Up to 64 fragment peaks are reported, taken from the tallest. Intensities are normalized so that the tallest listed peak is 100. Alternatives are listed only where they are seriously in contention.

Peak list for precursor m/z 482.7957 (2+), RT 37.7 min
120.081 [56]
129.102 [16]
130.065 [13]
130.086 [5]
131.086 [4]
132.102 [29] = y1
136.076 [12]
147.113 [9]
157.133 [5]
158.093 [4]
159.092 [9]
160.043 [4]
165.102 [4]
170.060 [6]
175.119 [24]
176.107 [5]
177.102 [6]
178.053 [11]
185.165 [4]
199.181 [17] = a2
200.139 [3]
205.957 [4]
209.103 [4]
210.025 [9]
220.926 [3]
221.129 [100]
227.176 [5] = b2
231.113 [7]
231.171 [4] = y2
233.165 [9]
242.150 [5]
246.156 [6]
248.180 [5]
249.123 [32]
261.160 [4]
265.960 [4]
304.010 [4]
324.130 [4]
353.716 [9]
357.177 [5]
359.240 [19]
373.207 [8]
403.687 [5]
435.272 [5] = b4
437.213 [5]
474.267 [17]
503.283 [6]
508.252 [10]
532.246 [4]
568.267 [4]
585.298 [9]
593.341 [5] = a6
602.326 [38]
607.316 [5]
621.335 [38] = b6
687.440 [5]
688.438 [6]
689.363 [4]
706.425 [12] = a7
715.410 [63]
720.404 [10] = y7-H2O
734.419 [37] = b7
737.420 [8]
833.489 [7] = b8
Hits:
#1 ILAHGELVL - 0.98
Formula: C45H77N11O12
Monoisotopic mass: 963.5753 Da
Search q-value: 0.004
Protein: Transducin-like enhancer protein 6 (TLE6, Q9H808)
Protein positions: 282-290
Neutral mass: 963.577 Da
Cleavage: one end was not made by the enzyme
Order taken from the database: A3-H4, G5-E6

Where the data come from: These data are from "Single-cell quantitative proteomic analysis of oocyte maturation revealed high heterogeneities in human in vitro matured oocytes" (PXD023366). Taxon: Homo sapiens. Recorded for this sample: material: oocyte (single cell); time: germinal vesicle stage; treatment: none (immature). Enzyme used for proteolysis: trypsin. Instrument and fragmentation method: Q Exactive HF, HCD.